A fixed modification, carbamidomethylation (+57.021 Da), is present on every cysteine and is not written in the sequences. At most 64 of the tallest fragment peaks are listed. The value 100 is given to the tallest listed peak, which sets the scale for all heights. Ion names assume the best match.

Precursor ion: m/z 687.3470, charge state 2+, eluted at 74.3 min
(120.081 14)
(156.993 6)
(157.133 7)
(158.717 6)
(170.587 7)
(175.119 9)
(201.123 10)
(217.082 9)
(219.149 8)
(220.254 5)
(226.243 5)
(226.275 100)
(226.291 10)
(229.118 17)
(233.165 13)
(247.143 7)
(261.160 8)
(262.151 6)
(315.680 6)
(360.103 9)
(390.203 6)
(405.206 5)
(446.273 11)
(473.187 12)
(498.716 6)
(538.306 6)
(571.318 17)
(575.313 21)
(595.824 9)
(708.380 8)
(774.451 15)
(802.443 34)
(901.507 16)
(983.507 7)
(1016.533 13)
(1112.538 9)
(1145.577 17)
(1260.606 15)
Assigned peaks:
  175.119 y1
  201.123 a2
  229.118 b2
  262.151 y2
  360.103 int. DED
  446.273 y4
  473.187 b4
  575.313 y5
  802.443 y7
  901.507 y8
  1016.533 y9
  1112.538 b10
  1145.577 y10
  1260.606 y11
First choice: LDEDVNLEAISR
Estimated confidence: 99%
Runners-up: -
Modifications: none
Monoisotopic mass: 1372.6834 Da
Precursor mass error: -2.9 ppm
Cleavages seen: 9 of 11
From protein: Uncharacterized protein (CHLRE_06g269950v5, A8HW56)
Protein positions: 397-408
Species: Chlamydomonas reinhardtii
Precursor neutral mass: 1372.679 Da

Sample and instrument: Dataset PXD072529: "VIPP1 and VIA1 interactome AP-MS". The study covers Synechocystis sp. PCC 6803 and Chlamydomonas reinhardtii. Recorded for this sample: extract: co-immunoprecipitation eluate, in-gel trypsin digest. Digestion: trypsin. Fragmentation type: HCD.